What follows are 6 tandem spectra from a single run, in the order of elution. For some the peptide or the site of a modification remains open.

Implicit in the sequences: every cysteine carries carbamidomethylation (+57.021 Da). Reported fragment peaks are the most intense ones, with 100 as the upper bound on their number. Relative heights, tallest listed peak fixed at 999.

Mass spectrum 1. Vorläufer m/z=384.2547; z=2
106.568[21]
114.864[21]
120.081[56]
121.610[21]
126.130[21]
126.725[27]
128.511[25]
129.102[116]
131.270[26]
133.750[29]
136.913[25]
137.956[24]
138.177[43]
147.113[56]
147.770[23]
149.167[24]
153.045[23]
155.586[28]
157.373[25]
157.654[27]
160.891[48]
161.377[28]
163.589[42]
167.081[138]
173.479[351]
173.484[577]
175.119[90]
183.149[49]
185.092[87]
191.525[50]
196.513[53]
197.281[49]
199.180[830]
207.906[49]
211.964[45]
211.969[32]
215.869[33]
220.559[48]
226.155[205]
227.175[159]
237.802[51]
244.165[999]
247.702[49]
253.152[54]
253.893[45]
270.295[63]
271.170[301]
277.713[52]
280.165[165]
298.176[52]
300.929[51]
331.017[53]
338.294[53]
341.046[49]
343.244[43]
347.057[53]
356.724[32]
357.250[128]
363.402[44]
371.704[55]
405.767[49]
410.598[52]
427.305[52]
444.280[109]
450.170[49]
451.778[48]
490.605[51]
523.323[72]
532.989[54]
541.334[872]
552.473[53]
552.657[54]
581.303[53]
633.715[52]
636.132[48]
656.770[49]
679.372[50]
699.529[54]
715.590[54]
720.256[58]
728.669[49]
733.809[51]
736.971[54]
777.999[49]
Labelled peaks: 147.113 (y(1)), 244.165 (y(2)), 357.250 (y(3)), 444.280 (y(4)), 541.334 (y(5)), 271.170 (y(5)²⁺), 227.175 (b(2)), 129.102 (y(1)-H2O), 226.155 (y(2)-H2O), 523.323 (y(5)-H2O), 199.180 (a(2)), 167.081 (internal-PS-H2O), 185.092 (internal-PS), 280.165 (internal-LPS-H2O), 298.176 (internal-LPS)
Peptide call: ILPSLPK
Chance of being right: 99%
Runners-up: none
Modified residues: none
Theoretical neutral mass: 766.4953 Da
Precursor error: -0.6 ppm
Neutral mass: 766.495 Da

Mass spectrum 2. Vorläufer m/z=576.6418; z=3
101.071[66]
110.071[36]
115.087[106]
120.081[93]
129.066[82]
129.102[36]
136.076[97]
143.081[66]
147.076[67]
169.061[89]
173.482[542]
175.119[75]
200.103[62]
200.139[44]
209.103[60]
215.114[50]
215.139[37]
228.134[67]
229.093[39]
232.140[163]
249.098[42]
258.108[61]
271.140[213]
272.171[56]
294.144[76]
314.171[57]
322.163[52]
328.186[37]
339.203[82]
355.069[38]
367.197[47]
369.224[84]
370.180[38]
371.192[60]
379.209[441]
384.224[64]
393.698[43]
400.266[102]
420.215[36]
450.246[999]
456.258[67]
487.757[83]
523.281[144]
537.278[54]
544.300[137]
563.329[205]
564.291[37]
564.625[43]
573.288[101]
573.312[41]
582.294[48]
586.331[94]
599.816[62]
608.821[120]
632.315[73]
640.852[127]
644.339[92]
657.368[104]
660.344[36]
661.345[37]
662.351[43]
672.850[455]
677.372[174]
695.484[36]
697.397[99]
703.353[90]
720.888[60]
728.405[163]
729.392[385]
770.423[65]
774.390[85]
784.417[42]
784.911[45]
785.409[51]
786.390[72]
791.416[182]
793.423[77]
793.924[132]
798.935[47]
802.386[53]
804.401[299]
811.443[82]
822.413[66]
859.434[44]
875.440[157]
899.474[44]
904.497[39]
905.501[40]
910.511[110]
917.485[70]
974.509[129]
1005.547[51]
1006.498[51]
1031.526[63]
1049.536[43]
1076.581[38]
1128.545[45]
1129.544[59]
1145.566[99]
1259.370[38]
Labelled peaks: 175.119 (y(1)), 272.171 (y(2)), 400.266 (y(3)), 586.331 (y(5)), 657.368 (y(6)), 728.405 (y(7)), 875.440 (y(8)), 974.509 (y(9)), 487.757 (y(9)²⁺), 544.300 (y(10)²⁺), 608.821 (y(11)²⁺), 644.339 (y(12)²⁺), 672.850 (y(13)²⁺), 729.392 (y(14)²⁺), 793.423 (y(15)²⁺), 143.081 (b(2)), 271.140 (b(3)), 384.224 (b(4)), 811.443 (y(8)-CH4SO), 910.511 (y(9)-CH4SO), 599.816 (y(11)-H2O²⁺), 640.852 (y(13)-CH4SO²⁺), 697.397 (y(14)-CH4SO²⁺), 784.417 (y(15)-H2O²⁺), 784.911 (y(15)-NH3²⁺), 367.197 (b(4)-NH3), 115.087 (a(2)), 258.108 (internal-GAE), 314.171 (internal-AEI), 371.192 (internal-LGAE), 101.071 (Imm-Q), 785.409 (y(15)-NH3²⁺ isotope), 793.924 (y(15)²⁺ isotope)
Peptide call: AAQLGAEIVM[Oxidation]AAADKPR
Chance of being right: 99%
Runners-up: none
Modified residues: oxidation on M10
Theoretical neutral mass: 1726.9036 Da
Precursor error: -0.0 ppm
Neutral mass: 1726.904 Da
Another precursor seems to contribute: EGVVQHATINNLAFGR (3+), giving 232.140 (y(2)), 379.209 (y(3)), 450.246 (y(4)), 563.329 (y(5)), 677.372 (y(6)), 791.416 (y(7)), 822.413 (b(8)), 904.497 (y(8)), 1005.547 (y(9)), 1049.536 (b(10)), 1076.581 (y(10))

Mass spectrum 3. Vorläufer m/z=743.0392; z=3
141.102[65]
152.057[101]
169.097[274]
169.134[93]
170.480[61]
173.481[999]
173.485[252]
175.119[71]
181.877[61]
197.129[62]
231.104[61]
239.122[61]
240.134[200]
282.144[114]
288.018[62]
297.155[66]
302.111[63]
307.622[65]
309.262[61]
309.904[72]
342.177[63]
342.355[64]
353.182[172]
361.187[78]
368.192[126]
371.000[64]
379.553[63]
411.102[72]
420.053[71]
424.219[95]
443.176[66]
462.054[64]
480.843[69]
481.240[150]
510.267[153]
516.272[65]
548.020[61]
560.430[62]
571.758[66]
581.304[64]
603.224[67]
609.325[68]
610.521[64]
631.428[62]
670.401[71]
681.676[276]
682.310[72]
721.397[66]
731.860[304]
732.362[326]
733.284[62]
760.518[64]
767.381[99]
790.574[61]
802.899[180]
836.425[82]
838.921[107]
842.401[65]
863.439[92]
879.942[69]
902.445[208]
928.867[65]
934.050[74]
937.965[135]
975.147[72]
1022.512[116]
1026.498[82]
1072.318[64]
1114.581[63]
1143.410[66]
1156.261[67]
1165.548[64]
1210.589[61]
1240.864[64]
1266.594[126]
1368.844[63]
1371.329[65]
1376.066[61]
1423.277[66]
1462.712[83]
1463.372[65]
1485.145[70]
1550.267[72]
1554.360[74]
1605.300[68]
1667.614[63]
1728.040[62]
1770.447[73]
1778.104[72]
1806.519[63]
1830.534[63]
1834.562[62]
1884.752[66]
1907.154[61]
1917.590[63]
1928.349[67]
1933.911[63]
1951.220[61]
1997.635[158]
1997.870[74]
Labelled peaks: 175.119 (y(1)), 721.397 (y(6)), 836.425 (y(7)), 1165.548 (y(10)), 1266.594 (y(11)), 1462.712 (y(13)), 731.860 (y(13)²⁺), 767.381 (y(14)²⁺), 802.899 (y(15)²⁺), 902.445 (y(18)²⁺), 937.965 (y(19)²⁺), 681.676 (y(21)³⁺), 282.144 (b(3)), 353.182 (b(4)), 424.219 (b(5)), 481.240 (b(6)), 732.362 (y(13)²⁺ isotope)
Peptide call: [Acetyl]-AAPAAGAAAAPVTDDVDAEAFKR
Chance of being right: 99%
Runners-up: none
Modified residues: acetylation on the N-terminus
Theoretical neutral mass: 2226.0917 Da
Precursor error: +1.8 ppm
Neutral mass: 2226.096 Da

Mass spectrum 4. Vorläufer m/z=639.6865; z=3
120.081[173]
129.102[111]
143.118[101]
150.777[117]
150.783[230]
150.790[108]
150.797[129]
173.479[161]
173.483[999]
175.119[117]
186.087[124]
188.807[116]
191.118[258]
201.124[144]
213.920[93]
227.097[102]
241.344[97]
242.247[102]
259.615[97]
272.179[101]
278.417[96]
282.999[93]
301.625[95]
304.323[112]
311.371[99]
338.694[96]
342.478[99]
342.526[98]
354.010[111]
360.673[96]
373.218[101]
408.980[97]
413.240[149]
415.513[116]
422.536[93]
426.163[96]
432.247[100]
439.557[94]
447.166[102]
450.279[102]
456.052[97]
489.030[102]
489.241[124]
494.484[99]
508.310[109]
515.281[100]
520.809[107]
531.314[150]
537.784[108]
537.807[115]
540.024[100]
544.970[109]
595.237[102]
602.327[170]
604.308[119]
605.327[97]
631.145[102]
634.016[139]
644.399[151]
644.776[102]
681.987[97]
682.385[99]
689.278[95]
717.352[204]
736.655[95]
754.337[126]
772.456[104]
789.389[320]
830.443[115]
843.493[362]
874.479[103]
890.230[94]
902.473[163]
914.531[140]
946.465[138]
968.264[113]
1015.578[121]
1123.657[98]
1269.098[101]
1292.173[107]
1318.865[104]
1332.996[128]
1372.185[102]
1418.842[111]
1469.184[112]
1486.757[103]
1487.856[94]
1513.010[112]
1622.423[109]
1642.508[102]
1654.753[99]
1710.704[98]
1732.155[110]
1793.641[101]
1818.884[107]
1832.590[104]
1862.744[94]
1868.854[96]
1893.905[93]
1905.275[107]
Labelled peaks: 432.247 (y(4)), 531.314 (y(5)), 644.399 (y(6)), 772.456 (y(7)), 843.493 (y(8)), 914.531 (y(9)), 1015.578 (y(10)), 604.308 (b(6)), 789.389 (b(8)), 902.473 (b(9)), 537.784 (b(11)²⁺), 129.102 (y(1)-H2O), 874.479 (a(9)), 634.016 (prec-NH3³⁺), 120.081 (Imm-F)
Peptide call: KGDFVGQGLTAAQLVDGLK
Chance of being right: 99%
Runners-up: none
Modified residues: none
Theoretical neutral mass: 1916.0367 Da
Precursor error: +0.5 ppm
Neutral mass: 1916.038 Da

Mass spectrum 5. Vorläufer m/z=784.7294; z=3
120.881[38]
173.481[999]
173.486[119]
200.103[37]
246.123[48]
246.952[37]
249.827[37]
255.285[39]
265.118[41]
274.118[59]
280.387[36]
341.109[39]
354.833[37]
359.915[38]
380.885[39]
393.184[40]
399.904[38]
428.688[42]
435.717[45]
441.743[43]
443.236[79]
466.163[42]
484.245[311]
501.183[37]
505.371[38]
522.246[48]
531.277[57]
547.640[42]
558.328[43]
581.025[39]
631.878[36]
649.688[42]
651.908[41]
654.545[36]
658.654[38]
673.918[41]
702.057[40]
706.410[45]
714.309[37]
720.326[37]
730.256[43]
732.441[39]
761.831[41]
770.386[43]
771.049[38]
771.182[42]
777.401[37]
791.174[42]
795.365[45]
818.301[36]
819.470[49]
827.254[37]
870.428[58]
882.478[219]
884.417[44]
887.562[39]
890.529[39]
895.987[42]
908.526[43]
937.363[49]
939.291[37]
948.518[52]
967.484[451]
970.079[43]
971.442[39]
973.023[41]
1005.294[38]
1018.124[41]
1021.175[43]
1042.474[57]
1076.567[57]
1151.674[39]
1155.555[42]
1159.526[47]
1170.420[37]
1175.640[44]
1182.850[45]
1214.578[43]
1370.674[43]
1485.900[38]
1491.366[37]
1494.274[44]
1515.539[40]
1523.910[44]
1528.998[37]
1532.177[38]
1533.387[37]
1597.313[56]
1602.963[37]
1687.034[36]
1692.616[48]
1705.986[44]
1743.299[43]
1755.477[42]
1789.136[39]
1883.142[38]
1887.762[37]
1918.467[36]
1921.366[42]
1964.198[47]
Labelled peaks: 531.277 (y(5)), 870.428 (y(9)), 435.717 (y(9)²⁺), 967.484 (y(10)), 484.245 (y(10)²⁺), 274.118 (b(2)), 1159.526 (b(11)), 1175.640 (y(12)-H2O), 714.309 (b(6)-H2O), 884.417 (b(8)-H2O), 246.123 (a(2))
Peptide call: SWVEETVAEAGIIPPGNAPGETK
Chance of being right: 60%
Runners-up: none
Neutral mass: 2351.166 Da

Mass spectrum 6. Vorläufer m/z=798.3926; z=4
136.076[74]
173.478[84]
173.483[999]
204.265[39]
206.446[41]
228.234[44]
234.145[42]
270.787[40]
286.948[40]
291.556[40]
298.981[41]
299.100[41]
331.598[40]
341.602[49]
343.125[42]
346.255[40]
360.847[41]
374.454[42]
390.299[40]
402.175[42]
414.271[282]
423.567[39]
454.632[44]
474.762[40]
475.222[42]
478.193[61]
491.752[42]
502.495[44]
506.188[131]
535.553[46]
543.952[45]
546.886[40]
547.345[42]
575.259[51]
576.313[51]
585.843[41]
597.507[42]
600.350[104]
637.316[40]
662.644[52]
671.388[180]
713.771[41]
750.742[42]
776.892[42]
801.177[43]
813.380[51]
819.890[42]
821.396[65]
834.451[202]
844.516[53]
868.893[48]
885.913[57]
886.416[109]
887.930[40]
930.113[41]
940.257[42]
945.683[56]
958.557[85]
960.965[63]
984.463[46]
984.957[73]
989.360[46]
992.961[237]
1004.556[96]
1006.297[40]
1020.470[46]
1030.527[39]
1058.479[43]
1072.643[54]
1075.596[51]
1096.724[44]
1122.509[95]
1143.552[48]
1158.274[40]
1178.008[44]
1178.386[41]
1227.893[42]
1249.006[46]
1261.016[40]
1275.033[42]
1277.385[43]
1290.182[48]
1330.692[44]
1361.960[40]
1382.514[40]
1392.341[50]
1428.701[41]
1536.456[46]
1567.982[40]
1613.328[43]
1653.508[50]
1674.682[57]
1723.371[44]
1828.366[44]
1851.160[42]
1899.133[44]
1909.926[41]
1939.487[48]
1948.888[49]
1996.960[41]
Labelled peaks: 414.271 (y(4)), 600.350 (y(5)), 671.388 (y(6)), 834.451 (y(7)), 1004.556 (y(9)), 1075.596 (y(10)), 575.259 (b(5)), 821.396 (b(15)²⁺), 885.913 (b(16)²⁺), 992.961 (b(18)²⁺), 1058.479 (b(19)²⁺), 1122.509 (b(21)²⁺), 506.188 (internal-FDNE), 136.076 (Imm-Y), 886.416 (b(16)²⁺ isotope)
Peptide call: M[Oxidation]KNNAIVGNIGHFDNEVDMAGLYAWPGIK
Chance of being right: 90%
Runners-up: none
Modified residues: oxidation on M1
Theoretical neutral mass: 3189.5376 Da
Precursor error: +1.2 ppm
Neutral mass: 3189.541 Da

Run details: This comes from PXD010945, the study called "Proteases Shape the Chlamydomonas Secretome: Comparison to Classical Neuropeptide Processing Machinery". Source species: Chlamydomonas reinhardtii. Sample conditions: material: soluble secretome of mating gametes; extract: SDS-PAGE gel slice, tryptic digest. Proteins were subjected to digestion with trypsin. The mass spectrometer used was Orbitrap Fusion, with HCD as the fragmentation method.